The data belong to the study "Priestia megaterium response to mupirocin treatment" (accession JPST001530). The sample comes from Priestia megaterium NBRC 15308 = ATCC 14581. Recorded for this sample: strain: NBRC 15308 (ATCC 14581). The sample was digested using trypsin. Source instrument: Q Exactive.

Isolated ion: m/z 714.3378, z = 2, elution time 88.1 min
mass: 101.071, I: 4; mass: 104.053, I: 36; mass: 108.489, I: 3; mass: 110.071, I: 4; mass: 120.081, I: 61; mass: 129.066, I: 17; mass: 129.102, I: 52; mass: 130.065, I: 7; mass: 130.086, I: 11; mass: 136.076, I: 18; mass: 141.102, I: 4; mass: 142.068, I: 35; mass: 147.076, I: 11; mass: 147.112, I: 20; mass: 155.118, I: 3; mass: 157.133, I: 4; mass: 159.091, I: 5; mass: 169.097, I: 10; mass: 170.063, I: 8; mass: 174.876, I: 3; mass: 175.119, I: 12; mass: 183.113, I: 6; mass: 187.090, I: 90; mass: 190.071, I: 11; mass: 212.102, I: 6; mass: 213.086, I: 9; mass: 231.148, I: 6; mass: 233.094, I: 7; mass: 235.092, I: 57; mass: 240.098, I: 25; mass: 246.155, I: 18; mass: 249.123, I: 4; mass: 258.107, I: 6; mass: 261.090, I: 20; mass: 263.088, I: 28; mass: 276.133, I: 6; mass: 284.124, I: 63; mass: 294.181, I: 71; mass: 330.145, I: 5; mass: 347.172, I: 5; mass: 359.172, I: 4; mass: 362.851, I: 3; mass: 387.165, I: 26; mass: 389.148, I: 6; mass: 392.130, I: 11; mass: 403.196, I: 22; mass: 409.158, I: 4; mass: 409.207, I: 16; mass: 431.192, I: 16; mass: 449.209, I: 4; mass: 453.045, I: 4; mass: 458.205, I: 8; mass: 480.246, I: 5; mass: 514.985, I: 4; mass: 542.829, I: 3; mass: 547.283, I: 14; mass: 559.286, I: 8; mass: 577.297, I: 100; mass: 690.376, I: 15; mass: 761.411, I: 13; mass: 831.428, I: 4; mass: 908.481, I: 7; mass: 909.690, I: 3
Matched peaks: 147.112 (y1+), 294.181 (y2+), 409.207 (y3+), 480.246 (y4+), 577.297 (y5+), 690.376 (y6+), 761.411 (y7+), 908.481 (y8+), 263.088 (b2+), 392.130 (b3+), 129.102 (y1-H2O+), 130.086 (y1-NH3+), 559.286 (y5-H2O+), 235.092 (a2+), 141.102 (internal PA-CO), 169.097 (internal PA), 233.094 (internal ME-CO), 240.098 (internal EQ-H2O), 258.107 (internal EQ), 261.090 (internal ME), 276.133 (internal QF), 284.124 (internal PAD), 347.172 (internal QFA), 389.148 (internal MEQ), 431.192 (internal PADF), 101.071 (Imm-Q), 104.053 (Imm-M), 120.081 (Imm-F)
Leading candidate: MMEQFALPADFK [confident]
Calculated monoisotopic mass: 1426.6625 Da
Precursor error: -1.0 ppm
From protein: S-adenosylmethionine-dependent methyltransferase family protein (BG04_2239, A0A0B6AP18)
Protein positions: 367-378
Order not shown by the fragments: none